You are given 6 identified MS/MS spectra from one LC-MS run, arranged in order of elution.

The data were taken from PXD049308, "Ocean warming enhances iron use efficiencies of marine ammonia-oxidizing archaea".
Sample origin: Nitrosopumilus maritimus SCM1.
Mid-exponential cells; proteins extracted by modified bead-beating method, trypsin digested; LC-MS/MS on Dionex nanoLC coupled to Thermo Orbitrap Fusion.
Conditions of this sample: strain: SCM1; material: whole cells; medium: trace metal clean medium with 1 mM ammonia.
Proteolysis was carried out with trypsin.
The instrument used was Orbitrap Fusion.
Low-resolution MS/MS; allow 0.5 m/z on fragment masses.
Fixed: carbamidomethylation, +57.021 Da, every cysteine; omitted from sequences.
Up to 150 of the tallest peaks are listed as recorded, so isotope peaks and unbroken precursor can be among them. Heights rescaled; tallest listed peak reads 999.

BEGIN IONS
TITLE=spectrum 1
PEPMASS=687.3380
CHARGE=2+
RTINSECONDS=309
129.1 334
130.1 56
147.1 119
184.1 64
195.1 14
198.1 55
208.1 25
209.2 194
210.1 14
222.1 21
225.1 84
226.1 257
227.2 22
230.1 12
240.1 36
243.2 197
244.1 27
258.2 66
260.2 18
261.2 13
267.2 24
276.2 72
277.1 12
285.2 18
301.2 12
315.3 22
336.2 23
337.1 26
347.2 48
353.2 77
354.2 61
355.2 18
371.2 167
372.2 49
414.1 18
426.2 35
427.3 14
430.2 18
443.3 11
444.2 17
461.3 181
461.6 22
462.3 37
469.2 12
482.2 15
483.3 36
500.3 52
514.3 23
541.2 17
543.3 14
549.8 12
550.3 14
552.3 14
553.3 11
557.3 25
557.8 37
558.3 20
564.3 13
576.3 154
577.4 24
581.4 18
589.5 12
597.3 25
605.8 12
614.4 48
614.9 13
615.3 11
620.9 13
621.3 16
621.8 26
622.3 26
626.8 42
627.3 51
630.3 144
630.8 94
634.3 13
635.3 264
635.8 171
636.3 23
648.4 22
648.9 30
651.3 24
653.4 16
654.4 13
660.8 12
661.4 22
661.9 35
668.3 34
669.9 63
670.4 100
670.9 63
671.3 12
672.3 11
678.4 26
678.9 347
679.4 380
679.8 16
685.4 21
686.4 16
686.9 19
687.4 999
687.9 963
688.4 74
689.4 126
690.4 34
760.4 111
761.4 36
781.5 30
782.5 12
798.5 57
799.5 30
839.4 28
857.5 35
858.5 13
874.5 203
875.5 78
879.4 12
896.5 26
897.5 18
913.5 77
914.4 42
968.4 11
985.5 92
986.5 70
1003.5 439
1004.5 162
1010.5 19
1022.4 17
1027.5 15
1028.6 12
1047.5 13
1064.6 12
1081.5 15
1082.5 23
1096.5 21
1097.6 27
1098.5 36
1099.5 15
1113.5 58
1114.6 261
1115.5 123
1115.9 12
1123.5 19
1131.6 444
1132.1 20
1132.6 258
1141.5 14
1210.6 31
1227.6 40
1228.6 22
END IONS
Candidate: NKQENALDNAEK - secure, 99%
Assigned peaks: y1-H2O at 129.1, y1 at 147.1, b2-H2O at 225.1, b2-NH3 at 226.1, b2 at 243.2, y2-H2O at 258.2, y2 at 276.2, y3 at 347.2, b3-H2O at 353.2, b3 at 371.2, b3 13C at 372.2, y4-H2O at 443.3, y4-NH3 at 444.2, y4 at 461.3, b4-H2O at 482.2, b4-NH3 at 483.3, b4 at 500.3, y5 at 576.3, y5 13C at 577.4, b5-NH3 at 597.3, b5 at 614.4, y11^2 at 630.3, y6 at 689.4, y6 13C at 690.4, y7 at 760.4, y7 13C at 761.4, b7-NH3 at 781.5, b7-NH3 13C at 782.5, b7 at 798.5, b7 13C at 799.5, y8-NH3 at 857.5, y8-NH3 13C at 858.5, y8 at 874.5, y8 13C at 875.5, b8-NH3 at 896.5, b8-NH3 13C at 897.5, b8 at 913.5, b8 13C at 914.4, y9-H2O at 985.5, y9 at 1003.5, y9 13C at 1004.5, b9-NH3 at 1010.5, b9 at 1027.5, b9 13C at 1028.6, b10-NH3 at 1081.5, b10 at 1098.5, b10 13C at 1099.5, y10-H2O at 1113.5, y10-NH3 at 1114.6, y10-NH3 13C at 1115.5, y10 at 1131.6, b11-NH3 at 1210.6, b11 at 1227.6, b11 13C at 1228.6

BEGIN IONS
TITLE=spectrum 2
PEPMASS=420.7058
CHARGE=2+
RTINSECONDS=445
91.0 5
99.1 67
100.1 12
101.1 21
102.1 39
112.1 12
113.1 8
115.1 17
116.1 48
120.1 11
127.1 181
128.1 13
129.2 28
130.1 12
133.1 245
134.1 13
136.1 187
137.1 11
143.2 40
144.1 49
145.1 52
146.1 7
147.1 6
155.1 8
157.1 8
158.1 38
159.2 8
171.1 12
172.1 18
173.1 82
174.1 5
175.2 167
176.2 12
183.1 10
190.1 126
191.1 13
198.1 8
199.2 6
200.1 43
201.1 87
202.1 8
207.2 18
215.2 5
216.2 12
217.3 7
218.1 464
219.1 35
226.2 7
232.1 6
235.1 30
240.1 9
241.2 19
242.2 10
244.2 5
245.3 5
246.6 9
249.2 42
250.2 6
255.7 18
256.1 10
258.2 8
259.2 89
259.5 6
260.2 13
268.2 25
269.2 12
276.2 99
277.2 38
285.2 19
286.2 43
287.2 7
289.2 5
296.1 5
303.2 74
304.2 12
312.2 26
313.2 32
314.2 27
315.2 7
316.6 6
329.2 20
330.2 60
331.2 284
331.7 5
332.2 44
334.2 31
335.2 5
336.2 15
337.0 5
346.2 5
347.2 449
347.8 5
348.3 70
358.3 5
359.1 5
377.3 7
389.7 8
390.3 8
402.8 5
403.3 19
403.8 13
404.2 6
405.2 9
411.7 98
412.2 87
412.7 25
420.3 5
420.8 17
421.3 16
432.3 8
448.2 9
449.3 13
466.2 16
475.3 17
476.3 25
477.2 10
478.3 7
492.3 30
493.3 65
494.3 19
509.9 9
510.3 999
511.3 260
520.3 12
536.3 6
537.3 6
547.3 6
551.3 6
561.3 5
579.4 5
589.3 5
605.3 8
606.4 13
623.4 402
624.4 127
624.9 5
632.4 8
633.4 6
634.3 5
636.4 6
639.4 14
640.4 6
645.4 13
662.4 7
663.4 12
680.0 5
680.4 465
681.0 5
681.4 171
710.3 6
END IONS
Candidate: CGLYATR - secure, 99%
Assigned peaks: a1 at 133.1, immonium Y at 136.1, y1-NH3 at 158.1, y1 at 175.2, a2 at 190.1, b2-H2O at 200.1, b2-NH3 at 201.1, b2 at 218.1, y2-NH3 at 259.2, y2 at 276.2, a3 at 303.2, y5^2 at 312.2, b3-H2O at 313.2, y3-H2O at 329.2, y3-NH3 at 330.2, b3 at 331.2, y3 at 347.2, p-H2O^2 at 411.7, b4-H2O at 476.3, b4-H2O 13C at 477.2, y4-H2O at 492.3, y4-NH3 at 493.3, y4 at 510.3, y4 13C at 511.3, y5 at 623.4, y5 13C at 624.4, y6 at 680.4

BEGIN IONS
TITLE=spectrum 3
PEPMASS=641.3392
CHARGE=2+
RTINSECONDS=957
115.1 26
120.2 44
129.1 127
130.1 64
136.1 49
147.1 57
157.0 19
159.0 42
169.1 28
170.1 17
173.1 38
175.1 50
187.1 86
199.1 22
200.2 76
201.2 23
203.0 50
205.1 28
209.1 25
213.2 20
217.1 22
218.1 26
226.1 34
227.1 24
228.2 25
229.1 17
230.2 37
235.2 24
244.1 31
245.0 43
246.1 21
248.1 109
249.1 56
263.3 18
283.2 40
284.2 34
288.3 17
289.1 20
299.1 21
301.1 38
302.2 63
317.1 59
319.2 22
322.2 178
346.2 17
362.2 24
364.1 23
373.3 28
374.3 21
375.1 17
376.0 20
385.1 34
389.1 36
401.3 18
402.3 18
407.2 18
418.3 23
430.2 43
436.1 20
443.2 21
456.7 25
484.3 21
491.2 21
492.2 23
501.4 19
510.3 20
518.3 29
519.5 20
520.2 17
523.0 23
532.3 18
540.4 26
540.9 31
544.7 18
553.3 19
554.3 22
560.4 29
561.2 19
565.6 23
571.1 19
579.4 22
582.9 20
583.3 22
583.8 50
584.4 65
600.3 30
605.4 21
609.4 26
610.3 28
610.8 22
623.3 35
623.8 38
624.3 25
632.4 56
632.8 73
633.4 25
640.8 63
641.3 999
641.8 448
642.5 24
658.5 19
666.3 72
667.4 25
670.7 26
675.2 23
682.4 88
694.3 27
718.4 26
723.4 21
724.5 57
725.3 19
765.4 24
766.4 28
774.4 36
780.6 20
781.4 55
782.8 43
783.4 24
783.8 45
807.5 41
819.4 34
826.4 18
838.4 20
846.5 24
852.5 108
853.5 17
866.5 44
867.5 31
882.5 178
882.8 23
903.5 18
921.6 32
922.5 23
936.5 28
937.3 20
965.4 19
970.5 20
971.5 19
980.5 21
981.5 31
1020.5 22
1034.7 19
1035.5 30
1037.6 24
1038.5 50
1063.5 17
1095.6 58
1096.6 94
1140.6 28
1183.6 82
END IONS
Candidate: DSNLKDTFITK - secure, 99%
Assigned peaks: immonium F at 120.2, y1-H2O at 129.1, y1 at 147.1, a2 at 175.1, b2 at 203.0, y2-H2O at 230.2, y2 at 248.1, a3 at 289.1, b3-H2O at 299.1, b3 at 317.1, b4 at 430.2, y5 at 609.4, p-H2O^2 at 632.4, y6 at 724.5, b7 at 774.4, y7 at 852.5, y7 13C at 853.5, b8-H2O at 903.5

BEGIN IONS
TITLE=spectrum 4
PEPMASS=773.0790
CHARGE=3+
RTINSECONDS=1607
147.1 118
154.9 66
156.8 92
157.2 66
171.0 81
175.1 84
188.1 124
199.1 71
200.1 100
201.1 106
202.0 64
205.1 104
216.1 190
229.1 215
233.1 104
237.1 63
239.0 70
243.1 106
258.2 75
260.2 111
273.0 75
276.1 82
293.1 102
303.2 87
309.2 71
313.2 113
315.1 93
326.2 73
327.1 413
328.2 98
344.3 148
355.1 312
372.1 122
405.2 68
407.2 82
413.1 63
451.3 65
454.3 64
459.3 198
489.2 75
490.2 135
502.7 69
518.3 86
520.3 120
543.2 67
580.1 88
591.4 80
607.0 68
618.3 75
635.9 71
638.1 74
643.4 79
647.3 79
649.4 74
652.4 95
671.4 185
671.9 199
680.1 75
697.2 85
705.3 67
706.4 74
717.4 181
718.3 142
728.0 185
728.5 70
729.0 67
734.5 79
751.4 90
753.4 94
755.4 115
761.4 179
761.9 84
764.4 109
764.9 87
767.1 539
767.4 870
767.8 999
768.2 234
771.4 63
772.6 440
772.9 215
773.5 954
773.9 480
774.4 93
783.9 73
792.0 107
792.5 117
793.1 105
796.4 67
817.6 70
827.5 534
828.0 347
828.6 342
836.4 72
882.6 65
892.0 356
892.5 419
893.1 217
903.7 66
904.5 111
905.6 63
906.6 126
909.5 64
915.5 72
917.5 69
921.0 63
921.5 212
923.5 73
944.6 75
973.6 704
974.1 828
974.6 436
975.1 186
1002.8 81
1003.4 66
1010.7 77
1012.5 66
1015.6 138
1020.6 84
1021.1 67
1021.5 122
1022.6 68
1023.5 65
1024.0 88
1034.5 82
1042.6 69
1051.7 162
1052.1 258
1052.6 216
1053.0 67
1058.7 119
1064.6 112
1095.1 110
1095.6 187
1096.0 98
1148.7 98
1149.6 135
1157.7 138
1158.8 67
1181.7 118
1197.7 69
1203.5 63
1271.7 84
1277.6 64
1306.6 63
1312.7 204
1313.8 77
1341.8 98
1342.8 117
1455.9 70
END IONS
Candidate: QSGVYEAQIAIVGSRPSDAQIK - secure, 99%
Assigned peaks: y1 at 147.1, a2 at 188.1, b2-NH3 at 199.1, b2 at 216.1, y2-NH3 at 243.1, y2 at 260.2, b3 at 273.0, b4-NH3 at 355.1, b4 at 372.1, y4 at 459.3, b5-NH3 at 518.3, y12^2 at 635.9, b6-NH3 at 647.3, y13^2 at 671.4, b7-H2O at 717.4, y14^2 at 728.0, p-H2O^3 at 767.4, y15^2 at 792.0, y16^2 at 827.5, y17^2 at 892.0, y18^2 at 973.6, y20^2 at 1051.7, y10 at 1058.7, y21^2 at 1095.1, y11 at 1157.7, y11 13C at 1158.8, y13 at 1341.8

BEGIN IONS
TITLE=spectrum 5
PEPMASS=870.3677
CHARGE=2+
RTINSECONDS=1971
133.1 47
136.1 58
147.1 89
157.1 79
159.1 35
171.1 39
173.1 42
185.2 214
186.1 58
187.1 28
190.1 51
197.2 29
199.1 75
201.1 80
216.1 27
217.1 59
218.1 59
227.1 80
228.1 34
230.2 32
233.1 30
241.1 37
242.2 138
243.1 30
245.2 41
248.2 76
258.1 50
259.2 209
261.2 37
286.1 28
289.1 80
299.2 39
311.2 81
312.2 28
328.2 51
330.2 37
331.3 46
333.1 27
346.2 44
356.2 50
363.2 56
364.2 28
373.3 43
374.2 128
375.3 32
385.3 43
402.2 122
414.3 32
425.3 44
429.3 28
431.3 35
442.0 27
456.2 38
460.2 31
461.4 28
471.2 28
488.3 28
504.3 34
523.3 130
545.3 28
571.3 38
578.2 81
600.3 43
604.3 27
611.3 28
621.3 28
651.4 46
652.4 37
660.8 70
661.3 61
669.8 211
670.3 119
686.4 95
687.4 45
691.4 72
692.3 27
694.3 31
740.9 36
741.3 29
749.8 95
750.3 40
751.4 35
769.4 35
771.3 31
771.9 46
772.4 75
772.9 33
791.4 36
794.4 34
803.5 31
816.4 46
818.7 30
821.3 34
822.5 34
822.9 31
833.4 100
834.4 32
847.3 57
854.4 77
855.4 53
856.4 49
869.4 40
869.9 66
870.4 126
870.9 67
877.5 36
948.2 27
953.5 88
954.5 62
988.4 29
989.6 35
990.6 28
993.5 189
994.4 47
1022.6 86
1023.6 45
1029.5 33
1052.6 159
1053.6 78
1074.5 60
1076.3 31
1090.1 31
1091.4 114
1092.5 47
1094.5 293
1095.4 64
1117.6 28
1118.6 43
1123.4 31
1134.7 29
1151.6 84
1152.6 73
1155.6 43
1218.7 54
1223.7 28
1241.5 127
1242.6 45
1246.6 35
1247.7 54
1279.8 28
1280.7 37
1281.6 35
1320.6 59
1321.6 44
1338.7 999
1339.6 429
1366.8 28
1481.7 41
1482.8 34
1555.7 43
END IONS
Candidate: LAGCPFTCFYCDTK - secure, 99%
Assigned peaks: immonium Y at 136.1, y1 at 147.1, a2 at 157.1, b2 at 185.2, y2-H2O at 230.2, b3 at 242.2, y2 at 248.2, y3-NH3 at 346.2, y3 at 363.2, a4 at 374.2, b4 at 402.2, a5 at 471.2, y4 at 523.3, y10^2 at 669.8, y5 at 686.4, y5 13C at 687.4, y11^2 at 749.8, y6-NH3 at 816.4, y6 at 833.4, y6 13C at 834.4, y7 at 993.5, y7 13C at 994.4, y8 at 1094.5, y8 13C at 1095.4, y9 at 1241.5, y9 13C at 1242.6, y10-H2O at 1320.6, y10 at 1338.7, y10 13C at 1339.6, y12 at 1555.7

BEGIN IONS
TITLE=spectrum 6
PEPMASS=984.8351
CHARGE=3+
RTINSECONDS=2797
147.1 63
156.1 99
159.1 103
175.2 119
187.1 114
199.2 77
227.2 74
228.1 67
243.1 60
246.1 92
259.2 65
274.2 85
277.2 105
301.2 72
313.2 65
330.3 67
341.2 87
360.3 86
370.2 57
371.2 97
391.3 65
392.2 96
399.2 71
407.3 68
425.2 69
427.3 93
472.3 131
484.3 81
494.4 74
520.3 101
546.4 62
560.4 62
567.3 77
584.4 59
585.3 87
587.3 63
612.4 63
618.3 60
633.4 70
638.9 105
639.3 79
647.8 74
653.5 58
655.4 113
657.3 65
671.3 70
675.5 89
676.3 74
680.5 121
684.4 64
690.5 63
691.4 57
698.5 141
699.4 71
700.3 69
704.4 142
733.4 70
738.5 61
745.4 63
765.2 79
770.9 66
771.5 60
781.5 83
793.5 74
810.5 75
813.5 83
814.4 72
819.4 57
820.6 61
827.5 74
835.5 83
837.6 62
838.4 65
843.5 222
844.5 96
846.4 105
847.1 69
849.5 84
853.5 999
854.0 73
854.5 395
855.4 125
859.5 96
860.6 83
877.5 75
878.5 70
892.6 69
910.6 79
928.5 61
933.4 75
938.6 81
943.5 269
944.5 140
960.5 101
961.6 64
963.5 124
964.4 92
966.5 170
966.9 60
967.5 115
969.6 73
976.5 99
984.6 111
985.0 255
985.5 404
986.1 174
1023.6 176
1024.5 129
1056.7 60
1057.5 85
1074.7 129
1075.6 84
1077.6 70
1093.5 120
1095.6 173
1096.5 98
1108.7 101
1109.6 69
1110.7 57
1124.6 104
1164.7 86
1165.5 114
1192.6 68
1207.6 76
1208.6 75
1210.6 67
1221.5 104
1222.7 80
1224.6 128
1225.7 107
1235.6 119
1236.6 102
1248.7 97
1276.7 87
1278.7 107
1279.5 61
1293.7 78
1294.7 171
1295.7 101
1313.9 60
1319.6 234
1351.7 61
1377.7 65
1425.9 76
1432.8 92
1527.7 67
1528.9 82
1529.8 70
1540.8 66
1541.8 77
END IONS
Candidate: LSYLIEHEFIIKNTDGETTLSANSEK - probable, 90%
Assigned peaks: y1 at 147.1, y2-NH3 at 259.2, y8 at 849.5